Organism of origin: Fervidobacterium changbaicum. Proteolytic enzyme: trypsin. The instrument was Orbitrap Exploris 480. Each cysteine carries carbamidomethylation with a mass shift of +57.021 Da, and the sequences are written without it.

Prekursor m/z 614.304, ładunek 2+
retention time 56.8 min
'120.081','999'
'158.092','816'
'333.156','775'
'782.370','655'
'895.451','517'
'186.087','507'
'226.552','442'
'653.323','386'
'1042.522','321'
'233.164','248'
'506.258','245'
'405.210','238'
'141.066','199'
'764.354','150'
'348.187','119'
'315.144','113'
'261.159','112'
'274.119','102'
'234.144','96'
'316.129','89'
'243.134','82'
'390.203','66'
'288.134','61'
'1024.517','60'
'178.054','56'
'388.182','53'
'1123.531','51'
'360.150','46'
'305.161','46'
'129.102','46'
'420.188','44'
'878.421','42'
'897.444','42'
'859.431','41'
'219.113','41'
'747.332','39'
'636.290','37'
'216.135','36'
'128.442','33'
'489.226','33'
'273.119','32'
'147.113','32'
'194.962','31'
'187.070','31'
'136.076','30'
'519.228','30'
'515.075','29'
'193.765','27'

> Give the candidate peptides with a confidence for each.
1. NAFIEFTGNSK | high

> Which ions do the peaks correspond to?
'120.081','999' F immonium
'158.092','816' a2
'333.156','775' b3
'782.370','655' y7
'895.451','517' y8
'186.087','507' b2
'226.552','442' unassigned
'653.323','386' y6
'1042.522','321' y9
'233.164','248' internal FI-28
'506.258','245' y5
'405.210','238' y4
'141.066','199' unassigned
'764.354','150' y7-18
'348.187','119' y3
'315.144','113' b3-18
'261.159','112' internal FI
'274.119','102' unassigned
'234.144','96' y2
'316.129','89' b3-17
'243.134','82' internal IE
'390.203','66' internal FIE
'288.134','61' unassigned
'1024.517','60' y9-18
'178.054','56' unassigned
'388.182','53' y4-17
'1123.531','51' unassigned
'360.150','46' internal TGNS
'305.161','46' a3
'129.102','46' y1-18
'420.188','44' internal FTGN
'878.421','42' y8-17
'897.444','42' unassigned
'859.431','41' unassigned
'219.113','41' internal AF
'747.332','39' unassigned
'636.290','37' unassigned
'216.135','36' y2-18
'128.442','33' unassigned
'489.226','33' y5-17
'273.119','32' internal TGN
'147.113','32' y1
'194.962','31' unassigned
'187.070','31' unassigned
'136.076','30' unassigned
'519.228','30' unassigned
'515.075','29' unassigned
'193.765','27' unassigned

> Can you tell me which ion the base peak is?
m/z 120.081 is identified as F immonium, representing the immonium ion of phenylalanine.

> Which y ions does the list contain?
y1, y2, y3, y4, y5, y6, y7, y8 and y9.

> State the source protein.
Branched-chain amino acid ABC transporter substrate-binding protein (CBS1_07665, A0ABX5QSY0), residues 176 to 186.